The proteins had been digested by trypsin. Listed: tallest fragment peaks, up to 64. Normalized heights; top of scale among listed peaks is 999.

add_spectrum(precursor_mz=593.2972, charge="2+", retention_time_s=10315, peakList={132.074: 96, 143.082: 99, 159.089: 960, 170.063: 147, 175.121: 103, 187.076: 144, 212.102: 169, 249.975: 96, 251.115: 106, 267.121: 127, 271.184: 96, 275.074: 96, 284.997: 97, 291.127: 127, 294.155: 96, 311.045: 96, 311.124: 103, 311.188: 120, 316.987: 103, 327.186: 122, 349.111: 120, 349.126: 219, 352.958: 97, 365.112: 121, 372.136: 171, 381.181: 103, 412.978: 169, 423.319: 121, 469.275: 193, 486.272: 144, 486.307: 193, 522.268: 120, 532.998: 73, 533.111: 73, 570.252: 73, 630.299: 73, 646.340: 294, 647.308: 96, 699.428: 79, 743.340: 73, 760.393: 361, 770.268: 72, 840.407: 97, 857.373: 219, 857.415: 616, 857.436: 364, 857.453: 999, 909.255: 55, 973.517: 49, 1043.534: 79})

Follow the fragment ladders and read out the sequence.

For precursor m/z 593.2972 and charge 2+: neutral mass 1184.580 Da.

y ladder as read from the C-terminus, with water plus a proton (19.018) as the base:
y1 175.121: +156.103 = R
y(n) 486.307: +311.186 = a stretch that the mass alone does not identify
y(n) 646.340: +160.033 = C(+57.02)
y(n) 760.393: +114.053 = N
y(n) 857.436: +97.043 = P
y(n) 1043.534: +186.098 = W
Delta mass, final y ion to intact peptide (MH+): 142.05 = a stretch that the mass alone does not identify

What the steps support is <142.05>WPNC(cam)<311.186>R; they leave the rest open.

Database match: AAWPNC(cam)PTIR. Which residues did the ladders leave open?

Gap 142.05 -> AA (142.074)
Gap 311.186 -> PTI (311.185)
Peptide mass: 1184.576 Da (calculated).

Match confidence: secure
Peaks accounted for: 143.082 [b2]; 159.089 [imm W]; 175.121 [y1]; 271.184 [y2-NH3]; 372.136 [internal-PNC(cam)]; 469.275 [y4-NH3]; 486.307 [y4]; 522.268 [y8(2+)]; 646.340 [y5]; 743.340 [y6-NH3]; 760.393 [y6]; 840.407 [y7-NH3]; 857.436 [y7]; 1043.534 [y8]